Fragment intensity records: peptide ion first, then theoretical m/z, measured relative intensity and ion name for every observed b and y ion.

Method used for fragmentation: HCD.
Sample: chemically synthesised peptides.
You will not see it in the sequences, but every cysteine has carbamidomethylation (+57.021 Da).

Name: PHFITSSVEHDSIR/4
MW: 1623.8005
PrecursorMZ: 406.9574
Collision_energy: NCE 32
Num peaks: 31
175.119 36 y1
235.119 100 b2
248.139 2 b4++
288.203 6 y2
298.663 9 b5++
314.164 21 y5++
342.179 1 b6++
343.837 2 y9+++
375.235 17 y3
378.685 11 y6++
379.189 8 b10+++
382.187 32 b3
415.214 11 y11+++
417.532 2 b11+++
428.220 15 y7++
464.237 13 y12+++
471.736 24 y8++
484.237 1 b13+++
490.262 31 y4
495.271 24 b4
515.252 56 y9++
565.775 18 y10++
596.319 3 b5
622.318 4 y11++
627.321 31 y5
683.351 1 b6
695.852 1 y12++
756.363 24 y6
855.432 5 y7
942.464 2 y8
1029.496 3 y9

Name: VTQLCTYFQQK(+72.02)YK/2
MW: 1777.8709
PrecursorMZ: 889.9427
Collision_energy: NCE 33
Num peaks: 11
147.113 100 y1
201.123 52 b2
310.176 33 y2
329.182 58 b3
442.266 21 b4
510.292 45 y3
638.351 45 y4
766.409 28 y5
913.478 64 y6
1076.541 67 y7
1177.589 54 y8

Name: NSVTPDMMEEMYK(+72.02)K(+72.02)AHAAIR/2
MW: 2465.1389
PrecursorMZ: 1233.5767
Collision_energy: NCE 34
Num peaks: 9
175.119 100 y1
202.082 37 b2
288.203 27 y2
301.151 65 b3
402.198 35 b4
430.277 49 y4
638.373 58 y6
838.489 42 y7
1038.605 66 y8

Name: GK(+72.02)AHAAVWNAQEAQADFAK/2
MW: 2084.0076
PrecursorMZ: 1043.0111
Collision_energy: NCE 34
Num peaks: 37
147.113 27 y1
218.150 32 y2
258.145 35 b2
329.182 24 b3
365.218 55 y3
466.241 61 b4
480.245 33 y4
504.257 8 b9++
537.278 87 b5
539.775 9 b10++
551.282 43 y5
608.315 100 b6
668.326 9 b12++
679.341 21 y6
703.844 4 b13++
707.383 96 b7
750.378 46 y7
878.924 12 y16++
879.421 37 y8
893.463 25 b8
1007.479 37 y9
1007.506 37 b9
1078.516 47 y10
1078.543 47 b10
1192.559 34 y11
1206.601 20 b11
1335.644 18 b12
1378.639 63 y12
1406.681 17 b13
1477.707 23 y13
1534.740 7 b14
1548.744 28 y14
1605.777 4 b15
1619.781 22 y15
1720.804 6 b16
1756.840 4 y16
1867.872 2 b17

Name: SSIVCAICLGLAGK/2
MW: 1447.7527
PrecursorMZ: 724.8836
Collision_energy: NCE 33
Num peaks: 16
147.113 16 y1
175.071 9 b2
204.134 18 y2
275.171 21 y3
288.155 43 b3
387.224 8 b4
388.255 12 y4
445.277 35 y5
531.775 6 y10++
558.361 19 y6
718.392 54 y7
731.376 5 b7
831.476 43 y8
902.513 47 y9
1062.543 100 y10
1161.612 39 y11

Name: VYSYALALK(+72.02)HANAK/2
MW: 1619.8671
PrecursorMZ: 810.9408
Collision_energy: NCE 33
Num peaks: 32
147.113 15 y1
218.150 11 y2
263.139 49 b2
332.193 15 y3
350.171 37 b3
403.230 24 y4
427.248 2 y7++
462.767 2 y8++
519.309 6 y9++
540.289 65 y5
541.300 9 b9++
554.827 7 y10++
584.271 9 b5
636.359 9 y11++
679.875 20 y12++
697.356 3 b6
740.405 51 y6
761.407 11 y13++
768.393 4 b7
853.489 57 y7
881.477 2 b8
924.526 100 y8
1037.610 80 y9
1081.593 2 b9
1108.647 66 y10
1218.652 2 b10
1271.711 22 y11
1289.689 2 b11
1358.743 57 y12
1403.732 2 b12
1474.769 1 b13
1521.806 4 y13

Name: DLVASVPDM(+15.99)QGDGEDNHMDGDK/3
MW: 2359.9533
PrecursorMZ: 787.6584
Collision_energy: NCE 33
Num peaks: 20
147.113 20 y1
229.118 100 b2
319.161 20 y3
328.187 42 b3
399.224 9 b4
434.188 16 y4
565.229 14 y5
702.288 9 y6
782.786 13 y14++
816.331 15 y7
840.299 9 y15++
888.825 83 y16++
931.357 9 y8
938.360 6 y17++
1060.400 5 y9
1117.422 31 y10
1123.470 6 y21++
1232.448 7 y11
1289.470 29 y12
1417.528 5 y13

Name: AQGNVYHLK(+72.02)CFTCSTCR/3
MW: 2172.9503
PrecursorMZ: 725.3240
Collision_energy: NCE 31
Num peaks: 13
175.119 45 y1
200.103 100 b2
257.124 43 b3
342.134 5 y5++
466.192 9 y7++
470.236 11 b5
695.832 10 b11++
702.807 5 y10++
770.358 33 b7
852.868 4 y12++
1051.964 4 y16++
1083.558 6 b9
1390.657 2 b11

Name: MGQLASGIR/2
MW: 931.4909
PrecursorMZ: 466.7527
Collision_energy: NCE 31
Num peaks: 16
175.119 53 y1
189.069 14 b2
288.203 14 y2
308.692 1 y6++
317.128 47 b3
345.224 15 y3
372.722 2 y7++
401.233 8 y8++
430.212 4 b4
432.257 51 y4
501.249 1 b5
503.294 100 y5
616.378 67 y6
645.302 1 b7
744.436 12 y7
801.458 53 y8

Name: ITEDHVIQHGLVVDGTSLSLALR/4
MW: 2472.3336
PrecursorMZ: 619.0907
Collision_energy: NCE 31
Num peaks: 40
175.119 33 y1
215.139 10 b2
236.666 2 y4++
280.182 8 y5++
288.203 13 y2
336.724 2 y6++
348.172 1 b6++
359.240 38 y3
415.219 3 b11+++
448.242 9 b12+++
459.209 3 b4
472.324 34 y4
516.788 1 y10++
537.272 6 b9++
559.356 100 y5
565.783 14 b10++
572.297 2 b16+++
622.325 28 b11++
668.013 4 b19+++
671.859 37 b12++
672.440 24 y6
695.336 6 b6
721.394 12 b13++
729.387 4 b21+++
759.472 12 y7
769.438 3 y15++
778.907 22 b14++
807.418 15 b15++
808.420 9 b7
857.942 3 b16++
901.458 4 b17++
936.479 3 b8
939.544 1 y18++
1032.568 1 y10
1073.537 4 b9
1130.559 2 b10
1131.637 1 y11
1230.705 2 y12
1243.643 2 b11
1342.711 1 b12